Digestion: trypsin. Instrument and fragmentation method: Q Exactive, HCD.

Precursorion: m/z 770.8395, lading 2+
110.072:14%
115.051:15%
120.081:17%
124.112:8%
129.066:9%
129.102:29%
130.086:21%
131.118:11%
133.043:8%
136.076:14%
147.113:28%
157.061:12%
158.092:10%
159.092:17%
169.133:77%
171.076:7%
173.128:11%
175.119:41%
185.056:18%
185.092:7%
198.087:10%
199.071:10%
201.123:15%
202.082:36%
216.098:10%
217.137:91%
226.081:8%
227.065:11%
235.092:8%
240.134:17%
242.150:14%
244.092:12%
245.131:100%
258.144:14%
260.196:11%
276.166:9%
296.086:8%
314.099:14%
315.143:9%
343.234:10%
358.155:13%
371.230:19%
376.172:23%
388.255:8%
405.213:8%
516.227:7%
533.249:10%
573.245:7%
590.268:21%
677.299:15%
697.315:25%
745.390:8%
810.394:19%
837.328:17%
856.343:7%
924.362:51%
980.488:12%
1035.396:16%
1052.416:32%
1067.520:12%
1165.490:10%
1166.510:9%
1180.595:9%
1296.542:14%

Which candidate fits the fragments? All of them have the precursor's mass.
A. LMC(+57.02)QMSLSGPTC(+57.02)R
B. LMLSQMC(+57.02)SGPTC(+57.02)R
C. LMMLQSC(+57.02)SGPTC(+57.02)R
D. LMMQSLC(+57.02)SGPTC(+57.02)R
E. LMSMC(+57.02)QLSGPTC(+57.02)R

C
b and y ion matches: 6 for A, 7 for B, 11 for C, 9 for D and 6 for E.

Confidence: confident
Marked peaks: 133.04 is imm C(cam), 158.09 is y1-NH3, 175.12 is y1, 198.09 is QS-H2O internal, 216.10 is QS internal, 217.14 is a2, 242.15 is LQ internal, 245.13 is b2, 358.16 is b3-H2O, 376.17 is b3, 516.23 is y4-NH3, 533.25 is y4, 573.25 is y5-NH3, 590.27 is y5, 677.30 is y6, 837.33 is y7, 924.36 is y8, 1035.40 is y9-NH3, 1052.42 is y9, 1165.49 is y10, 1296.54 is y11